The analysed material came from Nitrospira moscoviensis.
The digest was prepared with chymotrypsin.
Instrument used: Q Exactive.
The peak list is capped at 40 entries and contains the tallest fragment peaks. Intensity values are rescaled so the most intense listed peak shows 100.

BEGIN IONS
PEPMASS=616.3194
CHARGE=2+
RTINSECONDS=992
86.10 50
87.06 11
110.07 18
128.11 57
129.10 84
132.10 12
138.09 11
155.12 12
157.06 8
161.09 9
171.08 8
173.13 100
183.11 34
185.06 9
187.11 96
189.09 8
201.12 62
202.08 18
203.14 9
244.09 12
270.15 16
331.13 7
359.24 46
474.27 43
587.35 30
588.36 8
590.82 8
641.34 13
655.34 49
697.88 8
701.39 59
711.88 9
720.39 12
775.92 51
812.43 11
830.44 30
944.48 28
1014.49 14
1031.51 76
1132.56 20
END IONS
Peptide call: VTSNENLDRAL, probability 99%
Modifications: none | Elemental formula: C50H86N16O20 | Monoisotopic mass: 1230.6204 Da | Intensity explained: 61% | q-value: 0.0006 | From protein: OmpA-like domain-containing protein (NITMOv2_2507, A0A0K2GD97) | Protein positions: 83-93 | Protein's organism: Nitrospira moscoviensis | Neutral mass: 1230.624 Da
Peaks accounted for: 173.13 -> a2, 1031.51 -> y9, 201.12 -> b2, 701.39 -> y6, 86.10 -> imm(L/I), 359.24 -> y3, 474.27 -> y4, 183.11 -> b2-H2O, 587.35 -> y5, 830.44 -> y7, 944.48 -> y8, 1132.56 -> y10, 202.08 -> int SN, 270.15 -> b3-H2O, 1014.49 -> y9-NH3, 244.09 -> int NE, 132.10 -> y1, 87.06 -> imm(N), 812.43 -> y7-H2O, 161.09 -> int TS-CO, 203.14 -> y2, 171.08 -> int TS-H2O, 189.09 -> int TS, 331.13 -> int SNE